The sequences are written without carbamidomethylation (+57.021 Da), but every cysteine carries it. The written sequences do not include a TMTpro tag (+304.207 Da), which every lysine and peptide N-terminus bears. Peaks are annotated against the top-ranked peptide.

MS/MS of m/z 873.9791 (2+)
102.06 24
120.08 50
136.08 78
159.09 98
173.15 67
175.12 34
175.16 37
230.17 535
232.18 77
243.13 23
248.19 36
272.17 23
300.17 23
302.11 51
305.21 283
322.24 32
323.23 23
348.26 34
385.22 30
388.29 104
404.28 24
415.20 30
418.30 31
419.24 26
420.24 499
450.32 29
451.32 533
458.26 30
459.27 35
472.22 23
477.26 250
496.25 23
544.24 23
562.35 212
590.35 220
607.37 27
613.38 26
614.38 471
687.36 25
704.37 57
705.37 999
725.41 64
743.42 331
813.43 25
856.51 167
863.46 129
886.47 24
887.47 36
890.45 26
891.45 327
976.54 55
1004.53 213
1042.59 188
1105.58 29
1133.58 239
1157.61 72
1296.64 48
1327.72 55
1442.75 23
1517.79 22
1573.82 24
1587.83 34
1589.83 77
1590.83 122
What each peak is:
102.06: imm E
136.08: imm Y
159.09: imm W
243.13: int(LE)
272.17: int(WL-CO)
300.17: int(WL)
302.11: int(DW)
305.21: whole tag
415.20: int(IDW)
420.24: b1
451.32: y1
472.22: int(GIDW)
477.26: b2
544.24: int(DWLE)
562.35: a3
590.35: b3
614.38: y2
687.36: b4-H2O
705.37: b4
725.41: y3-H2O
743.42: y3
856.51: y4
863.46: a5
891.45: b5
976.54: a6
1004.53: b6
1042.59: y5
1105.58: a7
1133.58: b7
1157.61: y6
1296.64: b8
1327.72: y8
Proposed peptide: DGIDWLEYK
Assignment confidence: 0.99
Could also be: none close
Mods: only the fixed ones
Precursor error: -2.8 ppm
Share of listed intensity explained: 77%
Order not shown by the fragments: none

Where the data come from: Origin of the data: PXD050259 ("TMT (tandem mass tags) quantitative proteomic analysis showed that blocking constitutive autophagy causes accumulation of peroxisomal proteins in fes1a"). The sample under study is from Arabidopsis thaliana. Cleaved with trypsin. Instrument used: Q Exactive HF. Fragmentation used: HCD.